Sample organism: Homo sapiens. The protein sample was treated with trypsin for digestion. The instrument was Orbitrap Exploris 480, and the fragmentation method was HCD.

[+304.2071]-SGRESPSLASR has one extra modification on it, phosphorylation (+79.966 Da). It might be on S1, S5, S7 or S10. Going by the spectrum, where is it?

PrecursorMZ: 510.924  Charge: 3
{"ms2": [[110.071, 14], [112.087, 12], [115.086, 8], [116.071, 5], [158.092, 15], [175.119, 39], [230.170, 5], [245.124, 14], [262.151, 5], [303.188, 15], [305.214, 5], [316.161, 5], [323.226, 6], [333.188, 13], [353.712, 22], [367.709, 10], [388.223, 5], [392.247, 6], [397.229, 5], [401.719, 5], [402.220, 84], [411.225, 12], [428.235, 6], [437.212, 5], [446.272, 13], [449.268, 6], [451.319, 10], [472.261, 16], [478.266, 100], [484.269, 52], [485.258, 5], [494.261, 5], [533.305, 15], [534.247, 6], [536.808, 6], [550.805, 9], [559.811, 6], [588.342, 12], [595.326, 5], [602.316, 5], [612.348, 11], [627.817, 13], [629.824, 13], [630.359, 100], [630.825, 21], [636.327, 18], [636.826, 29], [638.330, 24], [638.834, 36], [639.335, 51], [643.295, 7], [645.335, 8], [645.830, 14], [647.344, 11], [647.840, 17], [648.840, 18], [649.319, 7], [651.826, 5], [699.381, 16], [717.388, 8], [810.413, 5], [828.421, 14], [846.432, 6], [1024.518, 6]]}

It is S5, and not S7, that fits y5 at 533.305 and y6 at 630.359. On the basis of b3^2 at 303.188, b4^2 at 367.709 and b2 at 449.268, the site that fits is S5, not S1. The observation of y3 at 333.188, y5 at 533.305 and y6 at 630.359 is consistent with S5 and inconsistent with S10. Localized to S5: [+304.2071]-SGRES[+79.9663]PSLASR.

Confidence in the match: very strong
Fragment annotation: 112.087 -> imm(R-NH3) | 158.092 -> y1-NH3 | 175.119 -> y1 | 245.124 -> y2-NH3 | 262.151 -> y2 | 303.188 -> b3^2 | 305.214 -> intact tag | 316.161 -> y3-NH3 | 333.188 -> y3 | 367.709 -> b4^2 | 392.247 -> b1 | 402.220 -> b5-H3PO4^2 | 446.272 -> y4 | 449.268 -> b2 | 478.266 -> precursor-H3PO4^3 | 494.261 -> b7-H3PO4^2 | 533.305 -> y5 | 534.247 -> b7-H2O^2 | 550.805 -> b8-H3PO4^2 | 588.342 -> b3-NH3 | 612.348 -> y6-H2O | 630.359 -> y6 | 699.381 -> y7-H3PO4 | 717.388 -> b4-NH3 | 828.421 -> y8-H3PO4